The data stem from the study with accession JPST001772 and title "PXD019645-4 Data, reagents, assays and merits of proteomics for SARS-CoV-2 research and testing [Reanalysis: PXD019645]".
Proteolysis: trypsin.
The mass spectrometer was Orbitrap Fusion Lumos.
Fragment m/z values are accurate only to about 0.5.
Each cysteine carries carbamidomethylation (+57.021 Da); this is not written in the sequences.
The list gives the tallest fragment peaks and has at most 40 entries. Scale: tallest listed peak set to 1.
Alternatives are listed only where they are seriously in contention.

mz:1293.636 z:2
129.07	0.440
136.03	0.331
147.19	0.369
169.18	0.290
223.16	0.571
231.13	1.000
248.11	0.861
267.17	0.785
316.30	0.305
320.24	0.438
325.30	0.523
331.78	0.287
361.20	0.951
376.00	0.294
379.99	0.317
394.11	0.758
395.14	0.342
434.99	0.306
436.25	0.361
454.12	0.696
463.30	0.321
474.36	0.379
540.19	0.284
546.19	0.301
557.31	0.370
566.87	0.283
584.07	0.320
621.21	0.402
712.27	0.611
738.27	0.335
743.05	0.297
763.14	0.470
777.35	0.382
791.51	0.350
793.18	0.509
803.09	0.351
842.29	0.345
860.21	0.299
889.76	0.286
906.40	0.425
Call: VMYMGEEHLFSVEQITAM(ox)LLTK 85%; something else 15%
PTMs: oxidation on M18 | Calculated monoisotopic mass: 2585.2580 Da | Matched intensity: 38% | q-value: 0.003 | Measured neutral mass: 2585.257 Da | Residues whose order the peaks leave open: V1-M2, M4-Q14, T16-A17
Annotated peaks: 147.19: y1, 248.11: y2, 361.20: y3, 474.36: y4, 621.21: y5, 793.18: y7, 906.40: y8, 231.13: b2, 394.11: b3, 129.07: y1-H2O, 376.00: b3-H2O, 136.03: immonium Y